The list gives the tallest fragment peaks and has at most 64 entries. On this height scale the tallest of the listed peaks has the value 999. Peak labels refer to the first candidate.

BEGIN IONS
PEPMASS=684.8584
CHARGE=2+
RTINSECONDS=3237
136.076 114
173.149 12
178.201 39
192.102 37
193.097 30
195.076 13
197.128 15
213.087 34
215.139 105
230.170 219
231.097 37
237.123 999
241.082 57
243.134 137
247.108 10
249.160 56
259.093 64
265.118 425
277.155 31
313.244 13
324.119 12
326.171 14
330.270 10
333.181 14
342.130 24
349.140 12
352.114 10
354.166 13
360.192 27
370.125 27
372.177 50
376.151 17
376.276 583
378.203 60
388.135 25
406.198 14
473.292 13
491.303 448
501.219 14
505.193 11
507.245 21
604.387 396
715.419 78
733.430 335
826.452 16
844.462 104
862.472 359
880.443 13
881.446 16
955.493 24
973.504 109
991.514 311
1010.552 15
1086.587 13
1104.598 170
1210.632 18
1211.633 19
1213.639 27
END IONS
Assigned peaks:
  376.276 y1
  491.303 y2
  604.387 y3
  733.430 y4
  862.472 y5
  991.514 y6
  1104.598 y7
  265.118 b2
  378.203 b3
  507.245 b4
  473.292 y2-H2O
  715.419 y4-H2O
  844.462 y5-H2O
  973.504 y6-H2O
  1086.587 y7-H2O
  247.108 b2-H2O
  360.192 b3-H2O
  237.123 a2
  215.139 internal-LE-CO
  231.097 internal-EE-CO
  241.082 internal-EE-H2O
  243.134 internal-LE
  249.160 internal-YL-CO
  259.093 internal-EE
  277.155 internal-YL
  354.166 internal-LEE-H2O
  370.125 internal-EEE-H2O
  372.177 internal-LEE
  388.135 internal-EEE
  406.198 internal-YLE
  501.219 internal-LEEE
  136.076 imm Y
  230.170 whole tag
Best candidate: TYLEEELDK[TMT6plex] (0.99)
Elemental formula: C58[13C]4H98N11[15N]O22
Theoretical neutral mass: 1367.7023 Da
Precursor mass error: -0.1 ppm
Bond coverage: 7 of 8
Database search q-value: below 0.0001
From protein: Kynureninase (Kynu, Q9CXF0)
Protein's organism: Mus musculus
Precursor neutral mass: 1367.702 Da

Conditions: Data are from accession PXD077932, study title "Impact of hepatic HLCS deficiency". The sample was prepared from Mus musculus. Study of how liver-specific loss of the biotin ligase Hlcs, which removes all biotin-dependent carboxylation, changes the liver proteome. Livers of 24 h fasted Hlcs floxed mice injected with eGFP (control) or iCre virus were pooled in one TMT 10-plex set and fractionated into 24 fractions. Recorded for this sample: run type: fraction series; material: liver; genotype: Hlcs floxed; time: 24 h fasted; tmt mix: eGFP-injected control and iCre-injected Hlcs liver knockout; fraction: 13. Proteolysis was carried out with trypsin. Instrument: Orbitrap Fusion Lumos, HCD.